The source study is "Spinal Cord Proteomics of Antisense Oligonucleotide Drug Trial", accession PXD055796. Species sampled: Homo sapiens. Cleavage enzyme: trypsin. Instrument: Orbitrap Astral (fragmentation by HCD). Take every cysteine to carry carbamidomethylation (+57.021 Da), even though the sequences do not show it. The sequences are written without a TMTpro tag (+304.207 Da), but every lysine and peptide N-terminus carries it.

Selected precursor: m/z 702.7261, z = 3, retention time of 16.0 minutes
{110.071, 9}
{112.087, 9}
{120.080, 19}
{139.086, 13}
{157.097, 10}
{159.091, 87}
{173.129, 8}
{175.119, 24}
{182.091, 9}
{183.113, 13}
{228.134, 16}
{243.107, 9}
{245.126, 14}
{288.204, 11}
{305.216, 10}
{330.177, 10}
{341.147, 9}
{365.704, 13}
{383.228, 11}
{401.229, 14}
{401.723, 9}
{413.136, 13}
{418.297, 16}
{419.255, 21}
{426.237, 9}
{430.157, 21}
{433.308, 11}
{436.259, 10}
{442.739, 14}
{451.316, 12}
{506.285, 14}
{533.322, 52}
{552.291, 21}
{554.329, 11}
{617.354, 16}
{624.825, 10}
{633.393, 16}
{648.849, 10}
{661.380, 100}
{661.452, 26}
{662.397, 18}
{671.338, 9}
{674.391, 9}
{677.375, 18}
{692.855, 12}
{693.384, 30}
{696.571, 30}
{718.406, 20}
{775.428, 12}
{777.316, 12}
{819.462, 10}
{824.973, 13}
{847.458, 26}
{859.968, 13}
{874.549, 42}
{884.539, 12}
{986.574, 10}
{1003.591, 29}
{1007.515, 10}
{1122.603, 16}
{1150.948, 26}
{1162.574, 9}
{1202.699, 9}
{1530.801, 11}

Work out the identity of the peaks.
175.119  y1 +R
288.204  y2 +L
662.397  y5 +NFL
874.549  y7 +VL
1003.591  y8 +E
1202.699  y10 +QA
418.297  b1 +L
533.322  b2 +D
661.380  b3 +Q
847.458  b4 +W
986.574  y8-NH3
633.393  a3
819.462  a4
228.134  internal LN
112.087  Imm-R-NH3
120.080  Imm-F
159.091  Imm-W

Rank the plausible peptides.
LDQWGQAEVLNFLLR
Confidence in the match: 99%
Also possible: -